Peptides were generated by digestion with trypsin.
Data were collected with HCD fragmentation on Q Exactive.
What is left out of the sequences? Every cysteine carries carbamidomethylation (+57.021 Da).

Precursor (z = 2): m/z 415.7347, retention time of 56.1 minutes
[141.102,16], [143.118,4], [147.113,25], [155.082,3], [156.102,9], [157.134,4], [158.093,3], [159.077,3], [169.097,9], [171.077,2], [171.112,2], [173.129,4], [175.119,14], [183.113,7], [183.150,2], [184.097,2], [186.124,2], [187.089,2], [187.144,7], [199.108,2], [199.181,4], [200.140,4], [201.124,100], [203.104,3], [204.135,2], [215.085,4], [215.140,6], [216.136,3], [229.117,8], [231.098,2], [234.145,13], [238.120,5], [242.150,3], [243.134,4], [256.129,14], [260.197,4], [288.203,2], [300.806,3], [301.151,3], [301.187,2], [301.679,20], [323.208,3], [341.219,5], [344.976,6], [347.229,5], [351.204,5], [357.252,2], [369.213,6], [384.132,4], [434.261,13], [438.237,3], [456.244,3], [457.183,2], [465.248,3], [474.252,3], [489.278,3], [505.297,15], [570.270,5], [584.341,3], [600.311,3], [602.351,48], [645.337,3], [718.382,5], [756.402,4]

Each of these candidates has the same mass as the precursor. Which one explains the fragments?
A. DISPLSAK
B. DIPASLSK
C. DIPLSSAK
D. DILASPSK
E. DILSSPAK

The answer is DIPASLSK, option B. In terms of matched b and y ions, the counts are 4 for A, 8 for B, 5 for C, 5 for D and 4 for E.

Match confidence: 99%
Peaks accounted for: {"141.102": "internal PA-CO", "147.113": "y1", "159.077": "internal AS", "169.097": "internal PA", "201.124": "a2", "216.136": "y2-H2O", "229.117": "b2", "234.145": "y2", "238.120": "internal PAS-H2O", "256.129": "internal PAS", "301.679": "y6^2", "347.229": "y3", "369.213": "internal IPAS", "434.261": "y4", "456.244": "internal PASLS", "505.297": "y5", "584.341": "y6-H2O", "602.351": "y6"}